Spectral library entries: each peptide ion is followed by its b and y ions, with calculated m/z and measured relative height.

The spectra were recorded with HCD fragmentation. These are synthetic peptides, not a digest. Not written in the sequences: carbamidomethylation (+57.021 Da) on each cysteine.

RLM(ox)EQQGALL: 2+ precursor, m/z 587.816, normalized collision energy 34
132.102 ... 120 [y1]
245.186 ... 420 [y2]
270.192 ... 40 [b2]
337.668 ... 150 [b5++]
401.697 ... 240 [b6++]
417.228 ... 150 [b3]
430.208 ... 719 [b7++]
465.727 ... 40 [b8++]
546.270 ... 120 [b4]
674.329 ... 220 [b5]
802.388 ... 90 [b6]
859.409 ... 440 [b7]
930.446 ... 999 [b8]
1043.530 ... 110 [b9]

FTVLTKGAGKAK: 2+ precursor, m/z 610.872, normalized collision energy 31
147.113 ... 759 [y1]
218.150 ... 460 [y2]
249.123 ... 480 [b2]
348.192 ... 270 [b3]
461.276 ... 160 [b4]
486.814 ... 549 [y10++]
531.325 ... 490 [y6]
537.338 ... 440 [y11++]
659.420 ... 470 [y7]
760.468 ... 999 [y8]
873.552 ... 849 [y9]
972.620 ... 400 [y10]
1074.631 ... 200 [b11]

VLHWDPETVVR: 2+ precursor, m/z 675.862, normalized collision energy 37
175.119 ... 110 [y1]
213.160 ... 20 [b2]
350.219 ... 260 [b3]
350.703 ... 10 [y6++]
474.303 ... 90 [y4]
569.786 ... 110 [y9++]
603.346 ... 20 [y5]
651.325 ... 20 [b5]
700.399 ... 999 [y6]
815.426 ... 180 [y7]
1001.505 ... 260 [y8]
1138.564 ... 30 [y9]

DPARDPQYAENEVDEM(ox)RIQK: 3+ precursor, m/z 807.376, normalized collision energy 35
147.113 ... 250 [y1]
213.087 ... 100 [b2]
220.616 ... 10 [b4++]
275.171 ... 110 [y2]
278.130 ... 30 [b5++]
284.124 ... 60 [b3]
326.656 ... 70 [b6++]
346.200 ... 50 [y5++]
388.255 ... 40 [y3]
390.685 ... 470 [b7++]
410.721 ... 140 [y6++]
440.225 ... 599 [b4]
468.234 ... 70 [y7++]
472.217 ... 609 [b8++]
507.736 ... 460 [b9++]
517.769 ... 110 [y8++]
544.357 ... 90 [y4]
555.252 ... 400 [b5]
572.257 ... 190 [b10++]
582.290 ... 30 [y9++]
629.278 ... 70 [b11++]
639.311 ... 70 [y10++]
652.305 ... 80 [b6]
691.392 ... 90 [y5]
693.800 ... 110 [b12++]
703.833 ... 20 [y11++]
780.363 ... 999 [b7]
820.435 ... 140 [y6]
933.439 ... 30 [y15++]
935.461 ... 430 [y7]
943.427 ... 300 [b8]
1014.464 ... 240 [b9]
1016.937 ... 30 [b17++]
1034.530 ... 200 [y8]
1143.506 ... 210 [b10]
1163.573 ... 50 [y9]
1257.549 ... 40 [b11]
1277.615 ... 70 [y10]
1386.592 ... 30 [b12]

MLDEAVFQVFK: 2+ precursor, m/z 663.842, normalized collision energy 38
147.113 ... 509 [y1]
245.132 ... 589 [b2]
294.181 ... 999 [y2]
360.159 ... 549 [b3]
393.250 ... 659 [y3]
489.201 ... 50 [b4]
521.308 ... 380 [y4]
560.238 ... 70 [b5]
668.377 ... 879 [y5]
767.445 ... 400 [y6]
838.482 ... 410 [y7]
967.525 ... 210 [y8]
1082.552 ... 549 [y9]
1195.636 ... 90 [y10]

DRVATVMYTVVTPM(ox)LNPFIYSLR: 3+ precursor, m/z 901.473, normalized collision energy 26
175.119 ... 55 [y1]
375.235 ... 74 [y3]
387.202 ... 55 [b7++]
448.255 ... 55 [y7++]
519.258 ... 204 [b9++]
538.298 ... 148 [y4]
568.792 ... 111 [b10++]
618.326 ... 74 [b11++]
642.357 ... 111 [b6]
651.382 ... 55 [y5]
668.850 ... 333 [b12++]
683.863 ... 999 [y11++]
734.387 ... 278 [y12++]
773.397 ... 166 [b7]
895.504 ... 629 [y7]
936.461 ... 111 [b8]
1009.547 ... 204 [y8]
1037.508 ... 166 [b9]
1136.577 ... 462 [b10]
1235.645 ... 296 [b11]
1336.693 ... 481 [b12]
1366.719 ... 833 [y11]
1467.766 ... 222 [y12]

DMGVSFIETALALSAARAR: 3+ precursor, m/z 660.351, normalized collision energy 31
175.119 ... 20 [y1]
247.075 ... 160 [b2]
304.096 ... 320 [b3]
403.165 ... 40 [b4]
490.197 ... 10 [b5]
500.307 ... 10 [y10++]
550.830 ... 50 [y11++]
615.352 ... 130 [y12++]
671.894 ... 160 [y13++]
745.428 ... 210 [y14++]
788.944 ... 999 [y15++]
815.485 ... 10 [y8]
838.478 ... 90 [y16++]
866.989 ... 539 [y17++]

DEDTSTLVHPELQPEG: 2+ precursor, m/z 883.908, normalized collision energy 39
205.082 ... 120 [y2]
245.077 ... 300 [b2]
302.135 ... 999 [y3]
360.104 ... 180 [b3]
461.151 ... 180 [b4]
649.231 ... 40 [b6]
762.315 ... 70 [b7]
769.373 ... 30 [y7]
861.384 ... 40 [b8]
998.443 ... 100 [b9]
1224.538 ... 40 [b11]

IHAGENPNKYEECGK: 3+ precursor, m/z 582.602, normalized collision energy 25
147.113 ... 10 [y1]
204.134 ... 10 [y2]
251.150 ... 320 [b2]
322.187 ... 50 [b3]
364.165 ... 30 [y3]
457.208 ... 20 [y7++]
493.208 ... 20 [y4]
508.251 ... 20 [b5]
562.756 ... 50 [y9++]
619.777 ... 50 [y10++]
622.250 ... 20 [y5]
622.294 ... 60 [b6]
627.299 ... 10 [b11++]
691.820 ... 10 [b12++]
712.809 ... 140 [y12++]
748.328 ... 999 [y13++]
785.313 ... 90 [y6]
816.857 ... 50 [y14++]
833.390 ... 20 [b8]
913.408 ... 20 [y7]
1124.504 ... 20 [y9]

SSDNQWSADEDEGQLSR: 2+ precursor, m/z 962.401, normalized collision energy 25
175.071 ... 20 [b2]
175.119 ... 60 [y1]
262.151 ... 140 [y2]
290.098 ... 20 [b3]
375.235 ... 130 [y3]
404.141 ... 90 [b4]
503.294 ... 30 [y4]
532.200 ... 280 [b5]
560.315 ... 160 [y5]
689.358 ... 120 [y6]
696.805 ... 10 [y12++]
718.279 ... 210 [b6]
760.834 ... 40 [y13++]
804.385 ... 150 [y7]
805.311 ... 60 [b7]
817.856 ... 40 [y14++]
875.369 ... 20 [y15++]
876.348 ... 40 [b8]
933.427 ... 170 [y8]
991.375 ... 30 [b9]
1048.454 ... 370 [y9]
1119.491 ... 400 [y10]
1206.523 ... 999 [y11]
1235.445 ... 20 [b11]
1364.487 ... 20 [b12]
1392.603 ... 559 [y12]
1520.661 ... 50 [y13]
1549.567 ... 20 [b14]
1662.651 ... 10 [b15]

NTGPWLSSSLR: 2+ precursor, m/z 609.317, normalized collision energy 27
175.119 ... 50 [y1]
216.098 ... 609 [b2]
273.119 ... 70 [b3]
288.203 ... 20 [y2]
370.172 ... 20 [b4]
375.235 ... 60 [y3]
424.735 ... 20 [y7++]
462.267 ... 200 [y4]
473.261 ... 669 [y8++]
501.772 ... 340 [y9++]
549.299 ... 999 [y5]
552.296 ... 120 [y10++]
556.251 ... 20 [b5]
662.383 ... 480 [y6]
669.336 ... 40 [b6]
848.462 ... 220 [y7]
945.515 ... 589 [y8]
1002.537 ... 779 [y9]
1103.584 ... 20 [y10]

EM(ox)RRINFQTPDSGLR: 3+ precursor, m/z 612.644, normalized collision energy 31
175.119 ... 272 [y1]
322.672 ... 182 [y6++]
432.257 ... 999 [y4]
644.336 ... 454 [y6]
702.838 ... 545 [b11++]
745.384 ... 182 [y7]
774.865 ... 91 [b13++]
831.407 ... 91 [b14++]

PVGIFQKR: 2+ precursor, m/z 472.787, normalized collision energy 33
175.119 ... 330 [y1]
197.128 ... 180 [b2]
254.150 ... 150 [b3]
289.674 ... 30 [y4++]
303.214 ... 20 [y2]
346.216 ... 20 [y5++]
367.234 ... 30 [b4]
374.727 ... 90 [y6++]
424.261 ... 80 [y7++]
431.272 ... 50 [y3]
578.341 ... 260 [y4]
691.425 ... 60 [y5]
748.446 ... 999 [y6]
847.515 ... 340 [y7]

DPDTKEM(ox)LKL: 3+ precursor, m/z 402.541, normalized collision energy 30
132.102 ... 423 [y1]
213.087 ... 557 [b2]
260.197 ... 403 [y2]
325.183 ... 38 [y5++]
328.114 ... 115 [b3]
373.281 ... 134 [y3]
389.231 ... 346 [y6++]
439.754 ... 787 [y7++]
497.268 ... 999 [y8++]
520.316 ... 154 [y4]
545.794 ... 154 [y9++]
557.257 ... 38 [b5]
649.359 ... 327 [y5]
777.454 ... 134 [y6]
878.502 ... 38 [y7]
993.529 ... 19 [y8]